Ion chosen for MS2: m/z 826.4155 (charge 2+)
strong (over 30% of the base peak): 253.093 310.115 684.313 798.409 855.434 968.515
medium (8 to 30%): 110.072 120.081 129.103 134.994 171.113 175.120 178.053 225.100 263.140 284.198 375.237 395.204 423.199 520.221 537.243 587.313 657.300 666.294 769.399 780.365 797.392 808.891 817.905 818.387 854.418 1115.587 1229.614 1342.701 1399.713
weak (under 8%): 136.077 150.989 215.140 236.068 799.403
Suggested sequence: DHGLNFIGPNPDSIR (confidence 0.99)
PTMs: none
Formula: C72H110N22O23
Protein's organism: Marchantia polymorpha
Precursor neutral mass: 1650.816 Da
Peak labels:
ion	m/z
H immonium	110.07
F immonium	120.08
int. GL	171.11
y1	175.12
a2	225.10
b2	253.09
b3	310.12
y3	375.24
a4	395.20
b4	423.20
b5-NH3	520.22
b5	537.24
y5	587.31
b6-H2O	666.29
b6	684.31
a7	769.40
b7-NH3	780.37
b7	797.39
y7	798.41
prec-NH3^2	817.91
b8	854.42
y8	855.43
y9	968.52
y10	1115.59
y11	1229.61
y12	1342.70
y13	1399.71

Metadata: Biological source: Marchantia polymorpha. Digestion was done with trypsin. Instrument: Q Exactive, HCD.